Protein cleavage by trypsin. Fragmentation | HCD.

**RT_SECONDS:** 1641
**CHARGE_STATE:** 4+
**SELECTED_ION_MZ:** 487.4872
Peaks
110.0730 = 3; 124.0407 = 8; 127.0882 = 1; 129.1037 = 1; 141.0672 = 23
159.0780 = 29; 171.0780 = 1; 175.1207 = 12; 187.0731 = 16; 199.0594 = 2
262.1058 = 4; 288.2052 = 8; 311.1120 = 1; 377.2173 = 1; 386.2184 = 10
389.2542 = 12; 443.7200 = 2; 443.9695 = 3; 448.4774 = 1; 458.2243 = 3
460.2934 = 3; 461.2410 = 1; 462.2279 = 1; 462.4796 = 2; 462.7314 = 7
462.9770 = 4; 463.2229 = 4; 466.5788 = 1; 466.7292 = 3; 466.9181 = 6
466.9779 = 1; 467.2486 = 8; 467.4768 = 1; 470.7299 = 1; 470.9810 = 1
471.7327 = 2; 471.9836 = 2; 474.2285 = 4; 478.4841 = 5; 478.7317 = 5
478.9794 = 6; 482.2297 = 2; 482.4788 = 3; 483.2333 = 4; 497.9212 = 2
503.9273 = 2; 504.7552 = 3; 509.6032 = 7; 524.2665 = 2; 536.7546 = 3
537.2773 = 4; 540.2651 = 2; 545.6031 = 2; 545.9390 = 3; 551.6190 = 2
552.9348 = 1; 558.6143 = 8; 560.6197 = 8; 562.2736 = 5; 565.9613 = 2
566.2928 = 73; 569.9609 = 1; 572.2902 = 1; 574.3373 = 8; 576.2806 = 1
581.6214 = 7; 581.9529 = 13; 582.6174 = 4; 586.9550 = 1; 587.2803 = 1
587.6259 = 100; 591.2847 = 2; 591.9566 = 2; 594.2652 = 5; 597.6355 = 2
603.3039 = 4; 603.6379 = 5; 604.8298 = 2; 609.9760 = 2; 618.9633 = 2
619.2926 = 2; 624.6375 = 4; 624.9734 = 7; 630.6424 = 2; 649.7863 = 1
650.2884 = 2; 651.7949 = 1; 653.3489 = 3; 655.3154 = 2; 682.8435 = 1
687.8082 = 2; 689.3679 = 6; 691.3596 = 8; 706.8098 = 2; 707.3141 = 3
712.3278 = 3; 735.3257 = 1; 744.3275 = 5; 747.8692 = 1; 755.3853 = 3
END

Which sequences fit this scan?
GESM[+15.9949]QPNRRADDNATIR 0.99

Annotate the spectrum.
175.1207 is y1, 288.2052 is y2, 389.2542 is y3, 460.2934 is y4, 574.3373 is y5, 689.3679 is y6, 466.9181 is y12+++, 509.6032 is y13+++, 558.6143 is y14+++, 587.6259 is y15+++, 630.6424 is y16+++, 187.0731 is b2, 536.7546 is b9++, 744.3275 is b13++, 691.3596 is y12-NH3++, 755.3853 is y13-NH3++, 735.3257 is b13-H2O++, 159.0780 is a2, 483.2333 is p-NH3++++, 467.2486 is y12+++ isotope

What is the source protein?
Eukaryotic translation initiation factor 3 subunit G (EIF3G, O75821), residues 226 to 242.

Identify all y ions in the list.
y1, y2, y3, y4, y5, y6, y12, y13, y14, y15 and y16.

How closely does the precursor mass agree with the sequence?
The error is +8.9 ppm, given a calculated m/z of 487.4829.